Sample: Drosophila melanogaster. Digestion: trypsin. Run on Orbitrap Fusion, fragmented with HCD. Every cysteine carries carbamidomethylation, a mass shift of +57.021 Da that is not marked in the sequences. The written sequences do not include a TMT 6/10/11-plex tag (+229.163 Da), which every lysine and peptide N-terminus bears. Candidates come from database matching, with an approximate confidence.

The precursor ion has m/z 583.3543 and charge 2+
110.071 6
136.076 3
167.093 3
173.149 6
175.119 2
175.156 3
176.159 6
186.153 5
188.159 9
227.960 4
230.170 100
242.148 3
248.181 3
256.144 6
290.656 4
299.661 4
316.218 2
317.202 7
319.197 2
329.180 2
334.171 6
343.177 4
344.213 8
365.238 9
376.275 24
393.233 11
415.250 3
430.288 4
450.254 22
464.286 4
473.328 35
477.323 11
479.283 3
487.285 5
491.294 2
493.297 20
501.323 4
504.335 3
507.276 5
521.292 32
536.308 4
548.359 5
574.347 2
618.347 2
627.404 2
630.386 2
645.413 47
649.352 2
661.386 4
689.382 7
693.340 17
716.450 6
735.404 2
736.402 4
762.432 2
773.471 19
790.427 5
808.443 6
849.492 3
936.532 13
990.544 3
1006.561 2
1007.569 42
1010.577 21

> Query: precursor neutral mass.
1164.694 Da; that is (m/z − 1.00728) times 2.

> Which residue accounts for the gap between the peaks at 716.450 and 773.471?
The gap comes to 57.021. The residue that fits is glycine (G), residue mass 57.021.

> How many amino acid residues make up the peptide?
Residue count: 7.

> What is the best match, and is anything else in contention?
{"YGAPATK": 0.99}

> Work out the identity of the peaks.
Imm-Y (136.08) | tag ion (230.17) | a1 (365.24) | y1 (376.28) | b1 (393.23) | b2 (450.25) | y2 (477.32) | a3 (493.30) | b3 (521.29) | y3 (548.36) | precursor-H2O++ (574.35) | b4 (618.35) | y4-H2O (627.40) | y4 (645.41) | a5 (661.39) | b5 (689.38) | y5 (716.45) | a6 (762.43) | y6 (773.47) | b6 (790.43)